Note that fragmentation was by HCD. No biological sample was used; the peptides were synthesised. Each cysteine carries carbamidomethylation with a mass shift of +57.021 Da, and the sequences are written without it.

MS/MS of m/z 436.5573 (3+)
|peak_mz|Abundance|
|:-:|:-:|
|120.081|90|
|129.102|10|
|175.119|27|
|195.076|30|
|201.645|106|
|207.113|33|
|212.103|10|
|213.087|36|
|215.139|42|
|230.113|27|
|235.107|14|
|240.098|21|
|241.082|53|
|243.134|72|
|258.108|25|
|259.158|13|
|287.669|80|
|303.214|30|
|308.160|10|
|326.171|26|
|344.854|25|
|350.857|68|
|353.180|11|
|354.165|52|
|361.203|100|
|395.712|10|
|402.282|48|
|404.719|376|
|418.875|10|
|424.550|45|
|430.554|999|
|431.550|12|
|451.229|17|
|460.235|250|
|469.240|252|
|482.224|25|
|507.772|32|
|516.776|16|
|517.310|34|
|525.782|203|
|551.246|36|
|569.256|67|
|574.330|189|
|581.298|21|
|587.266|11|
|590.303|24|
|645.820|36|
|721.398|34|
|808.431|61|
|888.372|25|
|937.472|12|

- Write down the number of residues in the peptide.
  It has 11 residues.

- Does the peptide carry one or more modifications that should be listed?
  None.

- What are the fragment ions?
  y1 at 175.119 | y2 at 303.214 | y3 at 402.282 | y3²⁺ at 201.645 | y4 at 517.310 | y4²⁺ at 259.158 | y5 at 574.330 | y5²⁺ at 287.669 | y6 at 721.398 | y6²⁺ at 361.203 | y7 at 808.431 | y7²⁺ at 404.719 | y8 at 937.472 | y8²⁺ at 469.240 | y9²⁺ at 525.782 | y9³⁺ at 350.857 | y10²⁺ at 590.303 | b2 at 258.108 | b5 at 587.266 | y7-H2O²⁺ at 395.712 | y8-H2O²⁺ at 460.235 | y9-H2O²⁺ at 516.776 | y10-H2O²⁺ at 581.298 | b2-H2O at 240.098 | b2-NH3 at 241.082 | b3-H2O at 353.180 | b3-NH3 at 354.165 | b4-H2O at 482.224 | b5-H2O at 569.256 | b8-H2O at 888.372 | a2 at 230.113 | prec-H2O³⁺ at 430.554 | int. SF-CO at 207.113 | int. EL-CO at 215.139 | int. SF at 235.107 | int. EL at 243.134 | imm F at 120.081

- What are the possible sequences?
  QELESFGDVKR
Probability correct: 99%
Could also be: none found